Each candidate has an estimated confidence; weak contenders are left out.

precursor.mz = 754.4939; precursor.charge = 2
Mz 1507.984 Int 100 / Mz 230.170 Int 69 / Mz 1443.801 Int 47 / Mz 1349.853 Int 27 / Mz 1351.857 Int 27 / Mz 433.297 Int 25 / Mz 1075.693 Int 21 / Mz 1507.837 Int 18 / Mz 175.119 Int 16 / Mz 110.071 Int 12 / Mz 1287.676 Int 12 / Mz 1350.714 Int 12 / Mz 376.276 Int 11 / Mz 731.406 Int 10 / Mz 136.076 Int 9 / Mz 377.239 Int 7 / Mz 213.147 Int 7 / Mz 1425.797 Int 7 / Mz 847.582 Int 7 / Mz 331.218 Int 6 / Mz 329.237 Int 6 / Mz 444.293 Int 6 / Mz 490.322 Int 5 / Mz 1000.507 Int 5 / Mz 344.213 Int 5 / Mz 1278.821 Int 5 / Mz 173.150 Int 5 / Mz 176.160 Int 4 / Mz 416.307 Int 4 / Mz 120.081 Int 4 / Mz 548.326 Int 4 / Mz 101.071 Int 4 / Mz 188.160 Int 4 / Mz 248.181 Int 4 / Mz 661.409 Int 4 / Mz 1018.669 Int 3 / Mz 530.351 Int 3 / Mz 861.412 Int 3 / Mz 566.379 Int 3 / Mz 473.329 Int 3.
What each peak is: 376.276: y1 +K[TMT6plex], 433.297: y2 +G, 548.326: y3 +D, 661.409: y4 +I, 1018.669: y5 +K[TMT6plex], 566.379: y6(2+) +I, 377.239: b1 +[TMT6plex]-F, 490.322: b2 +I, 847.582: b3 +K[TMT6plex], 1075.693: b5 +ID, 1507.984: precursor, 120.081: imm F, 230.170: whole tag
Peptide call: [TMT6plex]-FIK[TMT6plex]IDGK[TMT6plex]
Match confidence: 60%
Could also be: [TMT6plex]-FLK[TMT6plex]IDGK[TMT6plex] (confidence 40%)

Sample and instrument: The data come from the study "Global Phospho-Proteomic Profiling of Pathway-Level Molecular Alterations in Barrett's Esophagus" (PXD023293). Material from Homo sapiens was analysed. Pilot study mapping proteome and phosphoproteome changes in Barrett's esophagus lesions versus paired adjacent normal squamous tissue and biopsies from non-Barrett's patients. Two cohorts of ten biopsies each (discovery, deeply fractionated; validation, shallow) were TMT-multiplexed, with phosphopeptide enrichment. For digestion, trypsin was used. Spectra from Q Exactive HF-X. Where isotope peaks gave a fragment's charge, it was converted to its singly charged m/z.